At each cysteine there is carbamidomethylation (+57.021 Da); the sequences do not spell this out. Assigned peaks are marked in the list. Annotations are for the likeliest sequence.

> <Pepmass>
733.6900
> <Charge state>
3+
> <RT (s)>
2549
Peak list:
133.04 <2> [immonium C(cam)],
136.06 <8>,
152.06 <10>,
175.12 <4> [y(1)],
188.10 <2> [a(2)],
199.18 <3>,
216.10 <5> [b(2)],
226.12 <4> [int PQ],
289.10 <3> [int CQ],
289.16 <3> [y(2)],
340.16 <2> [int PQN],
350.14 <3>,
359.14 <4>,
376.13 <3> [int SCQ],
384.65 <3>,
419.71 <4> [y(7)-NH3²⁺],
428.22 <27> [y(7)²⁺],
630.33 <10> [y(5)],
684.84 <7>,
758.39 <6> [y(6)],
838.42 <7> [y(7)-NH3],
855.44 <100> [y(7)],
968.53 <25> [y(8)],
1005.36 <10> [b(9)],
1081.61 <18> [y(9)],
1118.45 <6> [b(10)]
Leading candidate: NTNDANSCQIIIPQNQVNR 99%
PTMs: only the fixed ones
Elemental formula: C88H147N31O33S
Calculated monoisotopic mass: 2198.0498 Da

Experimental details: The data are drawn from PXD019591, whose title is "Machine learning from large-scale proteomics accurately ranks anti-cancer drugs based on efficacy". This one is from Homo sapiens. Sample details: material: cancer cell line. Enzyme used for proteolysis: trypsin. Which instrument? Q Exactive Plus.